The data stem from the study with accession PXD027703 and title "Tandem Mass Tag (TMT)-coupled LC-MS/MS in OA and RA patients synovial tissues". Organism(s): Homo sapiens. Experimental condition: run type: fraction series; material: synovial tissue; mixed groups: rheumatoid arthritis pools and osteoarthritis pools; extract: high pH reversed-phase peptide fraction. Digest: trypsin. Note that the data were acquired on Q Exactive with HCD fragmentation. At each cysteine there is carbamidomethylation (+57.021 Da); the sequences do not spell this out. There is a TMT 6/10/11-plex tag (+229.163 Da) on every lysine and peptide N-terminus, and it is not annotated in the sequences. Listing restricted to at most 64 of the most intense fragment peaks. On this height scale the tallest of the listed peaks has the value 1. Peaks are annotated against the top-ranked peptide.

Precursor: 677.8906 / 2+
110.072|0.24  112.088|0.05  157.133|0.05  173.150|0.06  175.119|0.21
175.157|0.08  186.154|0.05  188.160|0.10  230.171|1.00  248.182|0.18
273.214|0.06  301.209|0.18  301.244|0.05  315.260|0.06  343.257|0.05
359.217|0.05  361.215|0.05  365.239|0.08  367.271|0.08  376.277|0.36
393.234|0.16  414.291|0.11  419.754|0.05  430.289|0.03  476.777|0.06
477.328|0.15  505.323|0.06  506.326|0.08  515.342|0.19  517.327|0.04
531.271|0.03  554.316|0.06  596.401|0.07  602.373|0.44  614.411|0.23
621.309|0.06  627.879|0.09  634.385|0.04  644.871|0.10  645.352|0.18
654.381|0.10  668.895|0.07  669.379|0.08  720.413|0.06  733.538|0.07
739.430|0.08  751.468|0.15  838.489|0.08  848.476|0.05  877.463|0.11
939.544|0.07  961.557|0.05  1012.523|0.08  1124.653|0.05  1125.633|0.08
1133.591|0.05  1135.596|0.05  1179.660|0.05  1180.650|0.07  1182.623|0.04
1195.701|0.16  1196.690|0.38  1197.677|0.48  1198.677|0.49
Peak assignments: 230.17 cleaved tag; 110.07 Imm-H; 175.12 y_1; 654.38 b_4; 1012.52 y_9; 669.38 precursor-NH3++; 1180.65 b_9; 668.90 precursor-H2O++; 476.78 b_7++; 315.26 a_1; 112.09 Imm-R-NH3; 419.75 b_6++; 343.26 b_1; 517.33 b_3; 430.29 b_2
Peptide: LSSHIANVER
Confidence: favoured, 70%
Precursor neutral mass: 1353.767 Da